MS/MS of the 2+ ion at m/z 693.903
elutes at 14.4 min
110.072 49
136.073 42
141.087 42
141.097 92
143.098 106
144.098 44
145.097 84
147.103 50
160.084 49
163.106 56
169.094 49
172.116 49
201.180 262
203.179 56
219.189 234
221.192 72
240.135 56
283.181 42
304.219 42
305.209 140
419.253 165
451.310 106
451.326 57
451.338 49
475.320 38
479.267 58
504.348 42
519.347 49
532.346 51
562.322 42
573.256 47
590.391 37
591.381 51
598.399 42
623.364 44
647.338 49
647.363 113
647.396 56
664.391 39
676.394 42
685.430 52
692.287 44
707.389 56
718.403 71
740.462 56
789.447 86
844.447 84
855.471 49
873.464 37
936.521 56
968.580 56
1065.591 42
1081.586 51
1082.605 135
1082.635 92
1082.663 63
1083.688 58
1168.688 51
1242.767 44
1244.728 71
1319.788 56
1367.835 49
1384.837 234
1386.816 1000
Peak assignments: 451.326 is y1 +K[iTRAQ8plex], 740.462 is y4 +AAF, 855.471 is y5 +D, 968.580 is y6 +L, 419.253 is b1 +[iTRAQ8plex]-N, 532.346 is b2 +L, 647.363 is b3 +D, 718.403 is b4 +A, 789.447 is b5 +A, 936.521 is b6 +F, 504.348 is a2
ID: [iTRAQ8plex]-NLDAAFK[iTRAQ8plex] [very likely]
PTMs: an iTRAQ 8-plex tag on the N-terminus and an iTRAQ 8-plex tag on K7; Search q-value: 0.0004; Precursor neutral mass: 1385.791 Da

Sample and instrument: Sample organism: Arachis hypogaea. Recorded for this sample: run type: fraction series; material: shell; extract: high-pH reversed-phase peptide fraction; itraq channels: mixed treatment conditions. Digestion was done with trypsin. Spectra were acquired on TripleTOF 5600.